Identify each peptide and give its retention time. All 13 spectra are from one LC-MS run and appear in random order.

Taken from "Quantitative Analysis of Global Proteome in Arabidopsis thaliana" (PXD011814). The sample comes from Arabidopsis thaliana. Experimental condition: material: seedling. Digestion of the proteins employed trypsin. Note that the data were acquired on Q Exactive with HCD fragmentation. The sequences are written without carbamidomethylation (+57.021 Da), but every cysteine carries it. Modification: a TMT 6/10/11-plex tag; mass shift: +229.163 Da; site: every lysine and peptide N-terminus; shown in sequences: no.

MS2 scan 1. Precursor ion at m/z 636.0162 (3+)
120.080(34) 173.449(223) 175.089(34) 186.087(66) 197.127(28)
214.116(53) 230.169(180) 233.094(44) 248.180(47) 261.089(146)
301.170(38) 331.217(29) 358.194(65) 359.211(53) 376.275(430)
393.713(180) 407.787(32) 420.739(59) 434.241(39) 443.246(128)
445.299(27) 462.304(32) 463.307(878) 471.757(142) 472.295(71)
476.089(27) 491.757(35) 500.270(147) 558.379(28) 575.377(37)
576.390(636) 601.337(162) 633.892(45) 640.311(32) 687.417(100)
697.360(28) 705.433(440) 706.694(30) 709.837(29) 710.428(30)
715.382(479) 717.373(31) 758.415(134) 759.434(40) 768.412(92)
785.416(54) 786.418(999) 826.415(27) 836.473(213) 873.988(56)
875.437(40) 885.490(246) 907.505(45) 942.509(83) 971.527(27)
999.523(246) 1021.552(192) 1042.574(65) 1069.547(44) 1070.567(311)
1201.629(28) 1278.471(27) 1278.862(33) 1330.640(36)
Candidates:
#1 EIENAVGGAMELSK: near certain
Fragment annotation:
186.087: internal NA
214.116: internal VGG
230.169: tag ion
233.094: internal ME-CO
261.089: internal ME
331.217: a1
359.211: b1
376.275: y1
445.299: y2-H2O
463.307: y2
472.295: b2
558.379: y3-H2O
576.390: y3
601.337: b3
687.417: y4-H2O
705.433: y4
715.382: b4
768.412: b5-H2O
786.418: b5
836.473: y5
885.490: b6
907.505: y6
942.509: b7
999.523: b8
1021.552: y8
1042.574: a9
1070.567: b9
1330.640: b11
RT (min): 29.1

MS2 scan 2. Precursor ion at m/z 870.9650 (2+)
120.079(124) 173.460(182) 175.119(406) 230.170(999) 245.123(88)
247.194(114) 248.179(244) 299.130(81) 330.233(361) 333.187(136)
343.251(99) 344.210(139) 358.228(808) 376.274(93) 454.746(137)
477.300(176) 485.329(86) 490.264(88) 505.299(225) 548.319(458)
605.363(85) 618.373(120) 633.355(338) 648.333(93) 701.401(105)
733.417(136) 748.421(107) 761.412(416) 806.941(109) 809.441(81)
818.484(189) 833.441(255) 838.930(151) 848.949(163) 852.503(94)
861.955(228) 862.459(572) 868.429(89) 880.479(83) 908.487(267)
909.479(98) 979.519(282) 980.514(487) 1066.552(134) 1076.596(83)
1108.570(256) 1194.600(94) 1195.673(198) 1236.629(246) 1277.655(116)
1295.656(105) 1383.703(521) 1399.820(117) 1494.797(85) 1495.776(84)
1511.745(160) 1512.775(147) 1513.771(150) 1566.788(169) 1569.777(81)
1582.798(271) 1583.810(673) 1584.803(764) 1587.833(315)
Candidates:
#1 QFQQFASQTIASR: near certain
Fragment annotation:
120.079: Imm-F
175.119: y1
230.170: tag ion
245.123: y2-NH3
330.233: a1
333.187: y3
358.228: b1
477.300: a2
505.299: b2
605.363: a3
633.355: b3
733.417: a4
761.412: b4
833.441: y8
861.955: prec-H2O 2+
862.459: prec-NH3 2+
908.487: b5
979.519: b6
980.514: y9
1066.552: b7
1108.570: y10
1194.600: b8
1236.629: y11
1277.655: b9-H2O
1295.656: b9
1383.703: y12
RT (min): 24.9

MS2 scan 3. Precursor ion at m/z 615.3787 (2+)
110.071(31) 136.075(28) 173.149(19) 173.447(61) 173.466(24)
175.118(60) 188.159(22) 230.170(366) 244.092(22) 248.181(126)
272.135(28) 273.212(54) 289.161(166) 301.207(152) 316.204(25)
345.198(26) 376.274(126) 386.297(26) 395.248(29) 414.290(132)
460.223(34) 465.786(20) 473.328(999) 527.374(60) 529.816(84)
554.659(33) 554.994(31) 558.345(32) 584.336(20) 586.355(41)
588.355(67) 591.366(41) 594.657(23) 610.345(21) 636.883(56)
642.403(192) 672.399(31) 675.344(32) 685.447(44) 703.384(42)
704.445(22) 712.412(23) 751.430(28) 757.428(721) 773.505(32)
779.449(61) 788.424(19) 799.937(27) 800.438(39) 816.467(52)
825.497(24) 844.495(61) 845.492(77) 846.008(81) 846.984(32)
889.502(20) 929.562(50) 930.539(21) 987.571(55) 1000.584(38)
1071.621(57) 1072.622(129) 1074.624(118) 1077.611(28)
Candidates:
#1 ALLDDPK: near certain
Fragment annotation:
230.170: tag ion
273.212: a1
301.207: b1
376.274: y1
386.297: a2
414.290: b2
473.328: y2
527.374: b3
588.355: y3
642.403: b4
703.384: y4
757.428: b5
816.467: y5
RT (min): 22.2

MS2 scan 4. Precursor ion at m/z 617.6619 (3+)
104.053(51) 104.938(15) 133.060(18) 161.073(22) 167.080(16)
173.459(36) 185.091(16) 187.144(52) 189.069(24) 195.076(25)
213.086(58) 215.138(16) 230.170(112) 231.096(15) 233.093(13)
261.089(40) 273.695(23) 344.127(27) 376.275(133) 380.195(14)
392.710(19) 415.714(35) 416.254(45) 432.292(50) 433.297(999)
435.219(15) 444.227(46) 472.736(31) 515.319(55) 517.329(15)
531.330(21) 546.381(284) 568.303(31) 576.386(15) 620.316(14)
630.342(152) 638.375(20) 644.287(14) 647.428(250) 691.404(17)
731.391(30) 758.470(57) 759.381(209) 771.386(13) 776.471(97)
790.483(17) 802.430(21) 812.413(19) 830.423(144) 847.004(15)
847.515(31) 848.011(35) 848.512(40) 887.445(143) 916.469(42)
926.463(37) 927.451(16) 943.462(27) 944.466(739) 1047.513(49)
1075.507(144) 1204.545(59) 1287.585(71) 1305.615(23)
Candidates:
#1 WVDEAGGMETLGK: near certain
Fragment annotation:
104.053: Imm-M
161.073: internal GM-CO
187.144: internal TL-CO
189.069: internal GM
213.086: internal ET-H2O
215.138: internal TL
230.170: tag ion
231.096: internal ET
233.093: internal ME-CO
261.089: internal ME
273.695: y3 2+
376.275: y1
416.254: b1
433.297: y2
515.319: b2
546.381: y3
630.342: b3
647.428: y4
731.391: a4
759.381: b4
776.471: y5
802.430: a5
812.413: b5-H2O
830.423: b5
887.445: b6
916.469: a7
926.463: b7-H2O
944.466: b7
1047.513: a8
1075.507: b8
1204.545: b9
1287.585: b10-H2O
RT (min): 29.2

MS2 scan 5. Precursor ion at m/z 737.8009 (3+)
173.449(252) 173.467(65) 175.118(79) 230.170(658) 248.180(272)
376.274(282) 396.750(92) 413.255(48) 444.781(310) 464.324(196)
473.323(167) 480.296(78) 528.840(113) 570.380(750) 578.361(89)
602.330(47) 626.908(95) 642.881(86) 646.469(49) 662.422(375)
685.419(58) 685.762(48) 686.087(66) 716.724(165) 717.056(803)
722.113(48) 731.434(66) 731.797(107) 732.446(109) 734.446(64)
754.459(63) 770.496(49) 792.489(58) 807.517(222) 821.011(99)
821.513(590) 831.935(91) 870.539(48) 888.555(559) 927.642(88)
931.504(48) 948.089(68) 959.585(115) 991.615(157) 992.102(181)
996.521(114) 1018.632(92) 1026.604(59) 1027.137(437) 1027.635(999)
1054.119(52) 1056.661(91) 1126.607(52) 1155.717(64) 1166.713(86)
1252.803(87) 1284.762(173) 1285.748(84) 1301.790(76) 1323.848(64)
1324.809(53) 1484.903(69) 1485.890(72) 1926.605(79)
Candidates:
#1 SKVDAPVEKPPK: near certain
Fragment annotation:
230.170: tag ion
376.274: y1
444.781: b4 2+
464.324: y4 2+
473.323: y2
480.296: b5 2+
528.840: y5 2+
570.380: y3
578.361: b7 2+
626.908: y7 2+
642.881: b8 2+
646.469: a2
662.422: y8 2+
731.797: prec-H2O 3+
821.513: b9 2+
870.539: b4-H2O
888.555: b4
927.642: y4
948.089: y11 2+
959.585: b5
1056.661: b6
1155.717: b7
1252.803: y7
1284.762: b8
1323.848: y8
RT (min): 16.8

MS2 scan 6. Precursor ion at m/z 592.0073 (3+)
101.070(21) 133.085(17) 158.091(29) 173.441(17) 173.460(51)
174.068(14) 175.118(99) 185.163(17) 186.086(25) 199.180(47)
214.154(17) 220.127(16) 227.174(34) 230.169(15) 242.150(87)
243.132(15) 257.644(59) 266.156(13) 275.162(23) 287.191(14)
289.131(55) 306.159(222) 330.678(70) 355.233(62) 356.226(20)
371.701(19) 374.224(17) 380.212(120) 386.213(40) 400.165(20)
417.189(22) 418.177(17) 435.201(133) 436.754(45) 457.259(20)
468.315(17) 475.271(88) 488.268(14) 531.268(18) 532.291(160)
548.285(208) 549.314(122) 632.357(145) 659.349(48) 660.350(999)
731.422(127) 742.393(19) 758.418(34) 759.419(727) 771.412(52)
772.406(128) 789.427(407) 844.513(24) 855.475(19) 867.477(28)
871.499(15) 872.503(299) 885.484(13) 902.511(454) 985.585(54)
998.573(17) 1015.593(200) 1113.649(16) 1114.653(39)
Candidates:
#1 GSTGQVLLQLLEMR: near certain
Fragment annotation:
101.070: Imm-Q
158.091: y1-NH3
175.118: y1
186.086: internal GQ
199.180: internal LL-CO
214.154: internal LQ-CO
227.174: internal LL
230.169: tag ion
242.150: internal LQ
243.132: internal LE
287.191: b1
289.131: y2-NH3
306.159: y2
355.233: internal LLQ
374.224: b2
386.213: y6-H2O 2+
417.189: y3-H2O
418.177: y3-NH3
435.201: y3
457.259: b3-H2O
468.315: internal LLQL
475.271: b3
532.291: b4
548.285: y4
632.357: a5
660.350: b5
731.422: a6
742.393: b6-NH3
759.419: b6
771.412: y6-H2O
772.406: y6-NH3
789.427: y6
844.513: a7
855.475: b7-NH3
872.503: b7
885.484: y7-NH3
902.511: y7
985.585: b8
998.573: y8-NH3
1015.593: y8
1113.649: b9
1114.653: y9
RT (min): 36.2

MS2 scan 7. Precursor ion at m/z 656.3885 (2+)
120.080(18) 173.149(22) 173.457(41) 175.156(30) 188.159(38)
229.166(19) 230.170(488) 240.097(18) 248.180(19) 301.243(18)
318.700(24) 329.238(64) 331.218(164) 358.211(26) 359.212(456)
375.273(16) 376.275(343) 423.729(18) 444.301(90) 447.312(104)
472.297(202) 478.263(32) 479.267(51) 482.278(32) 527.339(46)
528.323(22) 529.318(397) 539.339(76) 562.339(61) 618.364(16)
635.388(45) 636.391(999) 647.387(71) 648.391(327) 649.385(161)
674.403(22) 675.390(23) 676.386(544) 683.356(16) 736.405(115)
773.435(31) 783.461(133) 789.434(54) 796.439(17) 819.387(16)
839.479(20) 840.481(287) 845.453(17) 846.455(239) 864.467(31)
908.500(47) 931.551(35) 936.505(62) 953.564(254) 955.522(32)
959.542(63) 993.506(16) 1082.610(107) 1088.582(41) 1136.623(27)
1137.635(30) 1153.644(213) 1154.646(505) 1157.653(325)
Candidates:
#1 ELGFPYK: near certain
Fragment annotation:
120.080: Imm-F
230.170: tag ion
331.218: a1
359.212: b1
376.275: y1
444.301: a2
472.297: b2
529.318: b3
539.339: y2
636.391: y3
647.387: prec-H2O 2+
648.391: a4
676.386: b4
773.435: b5
783.461: y4
840.481: y5
936.505: b6
953.564: y6
RT (min): 27.3

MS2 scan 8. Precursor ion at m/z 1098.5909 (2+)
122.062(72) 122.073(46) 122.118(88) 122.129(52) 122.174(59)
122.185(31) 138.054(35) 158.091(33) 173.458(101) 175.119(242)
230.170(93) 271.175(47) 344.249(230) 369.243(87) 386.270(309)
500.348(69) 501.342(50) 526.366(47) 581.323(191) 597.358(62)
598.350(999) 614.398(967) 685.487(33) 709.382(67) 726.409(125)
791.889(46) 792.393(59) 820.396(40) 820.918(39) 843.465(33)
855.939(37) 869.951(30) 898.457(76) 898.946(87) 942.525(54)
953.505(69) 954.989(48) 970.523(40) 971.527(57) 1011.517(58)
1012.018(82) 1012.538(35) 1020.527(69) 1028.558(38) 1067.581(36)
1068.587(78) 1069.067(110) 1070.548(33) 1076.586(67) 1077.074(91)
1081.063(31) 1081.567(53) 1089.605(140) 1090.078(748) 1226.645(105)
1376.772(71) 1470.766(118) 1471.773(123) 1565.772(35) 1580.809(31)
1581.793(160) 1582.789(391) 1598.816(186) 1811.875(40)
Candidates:
#1 RPDQPFPTGQGGDGVGLLR: near certain
Fragment annotation:
158.091: y1-NH3
175.119: y1
230.170: tag ion
271.175: y2-NH3
386.270: b1
581.323: b3-NH3
598.350: b3
614.398: y6
709.382: b4-NH3
726.409: b4
791.889: b13 2+
792.393: b13 2+ isotope
820.396: b14 2+
843.465: y9
869.951: b15 2+
898.457: b16 2+
953.505: b6-NH3
954.989: b17 2+
970.523: b6
971.527: y10
1011.517: b18 2+
1012.018: b18 2+ isotope
1028.558: y11
1067.581: b7
1090.078: prec-NH3 2+
1226.645: y13
1470.766: y15
1471.773: y15 isotope
1565.772: b13-NH3
1580.809: y16-H2O
1581.793: y16-NH3
1582.789: b13
1598.816: y16
RT (min): 23.6

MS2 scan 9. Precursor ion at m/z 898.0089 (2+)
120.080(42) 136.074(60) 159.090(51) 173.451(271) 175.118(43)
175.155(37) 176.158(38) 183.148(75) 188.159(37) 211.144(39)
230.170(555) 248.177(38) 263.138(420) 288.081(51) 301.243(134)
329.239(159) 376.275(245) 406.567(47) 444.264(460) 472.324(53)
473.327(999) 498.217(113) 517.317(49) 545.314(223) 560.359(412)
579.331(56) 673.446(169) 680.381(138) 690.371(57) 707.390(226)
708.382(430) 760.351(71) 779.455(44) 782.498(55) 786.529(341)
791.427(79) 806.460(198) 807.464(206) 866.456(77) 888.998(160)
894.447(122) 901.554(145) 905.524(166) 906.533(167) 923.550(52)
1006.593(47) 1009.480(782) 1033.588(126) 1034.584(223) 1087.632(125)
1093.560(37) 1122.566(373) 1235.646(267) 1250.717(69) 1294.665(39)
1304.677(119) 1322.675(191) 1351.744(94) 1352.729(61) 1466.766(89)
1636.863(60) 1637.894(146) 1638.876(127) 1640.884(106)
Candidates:
#1 VDTYWDLLSPK: near certain
Fragment annotation:
136.074: Imm-Y
159.090: Imm-W
230.170: tag ion
301.243: a1
329.239: b1
376.275: y1
444.264: b2
473.327: y2
517.317: a3
545.314: b3
560.359: y3
673.446: y4
680.381: a4
690.371: b4-H2O
708.382: b4
786.529: y5
866.456: a5
888.998: prec-H2O 2+
894.447: b5
901.554: y6
1009.480: b6
1087.632: y7
1122.566: b7
1235.646: b8
1304.677: b9-H2O
1322.675: b9
1351.744: y9
1466.766: y10
RT (min): 34.3

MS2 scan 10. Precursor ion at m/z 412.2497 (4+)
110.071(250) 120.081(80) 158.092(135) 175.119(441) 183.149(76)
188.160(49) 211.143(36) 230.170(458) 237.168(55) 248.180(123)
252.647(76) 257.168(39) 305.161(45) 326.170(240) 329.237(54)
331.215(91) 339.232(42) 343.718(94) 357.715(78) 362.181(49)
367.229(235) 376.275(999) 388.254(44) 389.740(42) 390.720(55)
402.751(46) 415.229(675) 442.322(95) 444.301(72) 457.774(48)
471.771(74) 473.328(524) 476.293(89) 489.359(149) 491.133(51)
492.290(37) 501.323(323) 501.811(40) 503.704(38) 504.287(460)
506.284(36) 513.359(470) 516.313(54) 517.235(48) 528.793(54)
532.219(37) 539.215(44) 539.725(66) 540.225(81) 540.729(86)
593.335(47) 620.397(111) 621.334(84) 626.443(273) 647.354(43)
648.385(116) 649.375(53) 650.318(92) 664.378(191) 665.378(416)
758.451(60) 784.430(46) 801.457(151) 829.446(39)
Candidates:
#1 HHPLDLNTLK: near certain
Fragment annotation:
110.071: Imm-H
230.170: tag ion
252.647: b2 2+
326.170: internal PLD
339.232: a1
357.715: b4 2+
367.229: b1
376.275: y1
415.229: b5 2+
457.774: y6-H2O 2+
471.771: b6 2+
476.293: a2
489.359: y2
504.287: b2
528.793: b7 2+
801.457: a5
829.446: b5
RT (min): 19.6

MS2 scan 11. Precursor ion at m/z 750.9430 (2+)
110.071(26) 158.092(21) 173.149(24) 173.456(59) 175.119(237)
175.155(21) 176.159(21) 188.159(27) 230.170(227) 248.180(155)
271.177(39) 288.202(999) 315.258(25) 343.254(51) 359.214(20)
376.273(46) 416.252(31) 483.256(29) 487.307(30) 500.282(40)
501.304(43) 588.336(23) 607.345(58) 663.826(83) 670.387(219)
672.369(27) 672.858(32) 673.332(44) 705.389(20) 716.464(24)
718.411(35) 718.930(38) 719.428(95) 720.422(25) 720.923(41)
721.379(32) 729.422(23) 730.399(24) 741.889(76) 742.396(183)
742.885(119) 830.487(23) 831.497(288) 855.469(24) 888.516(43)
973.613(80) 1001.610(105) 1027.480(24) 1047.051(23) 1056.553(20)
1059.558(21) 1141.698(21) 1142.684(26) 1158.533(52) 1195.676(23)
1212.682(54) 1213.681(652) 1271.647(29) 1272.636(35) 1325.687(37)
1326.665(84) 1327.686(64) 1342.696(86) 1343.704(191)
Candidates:
#1 EKDGIPDLR: near certain
Fragment annotation:
158.092: y1-NH3
175.119: y1
230.170: tag ion
271.177: y2-NH3
288.202: y2
359.214: b1
483.256: y4-NH3
500.282: y4
501.304: b5 2+
607.345: b7 2+
670.387: y6
716.464: b2
831.497: b3
888.516: b4
973.613: a5
1001.610: b5
1195.676: b7-H2O
1213.681: b7
RT (min): 20.5

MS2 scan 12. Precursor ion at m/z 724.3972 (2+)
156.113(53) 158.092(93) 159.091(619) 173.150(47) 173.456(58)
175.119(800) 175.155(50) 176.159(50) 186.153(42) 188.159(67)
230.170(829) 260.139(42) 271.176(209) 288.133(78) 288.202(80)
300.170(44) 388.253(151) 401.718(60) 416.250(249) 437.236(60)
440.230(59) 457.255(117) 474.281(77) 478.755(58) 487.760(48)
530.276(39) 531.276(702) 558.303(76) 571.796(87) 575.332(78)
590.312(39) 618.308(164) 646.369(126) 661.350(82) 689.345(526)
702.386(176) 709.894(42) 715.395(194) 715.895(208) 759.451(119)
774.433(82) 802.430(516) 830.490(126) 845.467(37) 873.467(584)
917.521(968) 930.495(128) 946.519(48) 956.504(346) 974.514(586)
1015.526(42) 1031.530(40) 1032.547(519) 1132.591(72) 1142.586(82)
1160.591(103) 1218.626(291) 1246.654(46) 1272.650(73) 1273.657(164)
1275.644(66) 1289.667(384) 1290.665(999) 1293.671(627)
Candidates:
#1 WDSALATWLR: near certain
Fragment annotation:
158.092: y1-NH3
159.091: Imm-W
175.119: y1
230.170: tag ion
260.139: internal TW-CO
271.176: y2-NH3
288.133: internal TW
288.202: y2
300.170: internal WL
388.253: a1
416.250: b1
457.255: y3-NH3
474.281: y3
531.276: b2
558.303: y4-NH3
575.332: y4
590.312: a3
618.308: b3
646.369: y5
661.350: a4
689.345: b4
715.395: prec-H2O 2+
715.895: prec-H2O 2+ isotope
759.451: y6
774.433: a5
802.430: b5
830.490: y7
845.467: a6
873.467: b6
917.521: y8
946.519: a7
956.504: b7-H2O
974.514: b7
1015.526: y9-NH3
1032.547: y9
1132.591: a8
1142.586: b8-H2O
1160.591: b8
RT (min): 35.0

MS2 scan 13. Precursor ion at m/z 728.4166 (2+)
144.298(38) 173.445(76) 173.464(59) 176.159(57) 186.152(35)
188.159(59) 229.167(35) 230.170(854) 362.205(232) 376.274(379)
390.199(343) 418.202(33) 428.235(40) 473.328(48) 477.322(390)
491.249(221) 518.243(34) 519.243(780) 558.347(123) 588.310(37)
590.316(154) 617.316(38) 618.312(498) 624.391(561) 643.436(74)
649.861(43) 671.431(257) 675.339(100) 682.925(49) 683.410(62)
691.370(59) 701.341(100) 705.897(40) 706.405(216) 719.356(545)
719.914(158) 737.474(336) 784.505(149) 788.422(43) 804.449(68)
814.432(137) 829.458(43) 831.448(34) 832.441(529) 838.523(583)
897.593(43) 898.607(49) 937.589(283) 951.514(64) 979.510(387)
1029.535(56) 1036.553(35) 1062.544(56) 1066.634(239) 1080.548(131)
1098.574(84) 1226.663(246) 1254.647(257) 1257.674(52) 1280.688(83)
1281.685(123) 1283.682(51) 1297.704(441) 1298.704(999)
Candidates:
#1 CEVTLFTK: near certain
Fragment annotation:
230.170: tag ion
362.205: a1
376.274: y1
390.199: b1
477.322: y2
491.249: a2
519.243: b2
590.316: a3
618.312: b3
624.391: y3
701.341: b4-H2O
719.356: b4
737.474: y4
804.449: a5
814.432: b5-H2O
832.441: b5
838.523: y5
937.589: y6
951.514: a6
979.510: b6
1062.544: b7-H2O
1066.634: y7
1080.548: b7
RT (min): 27.2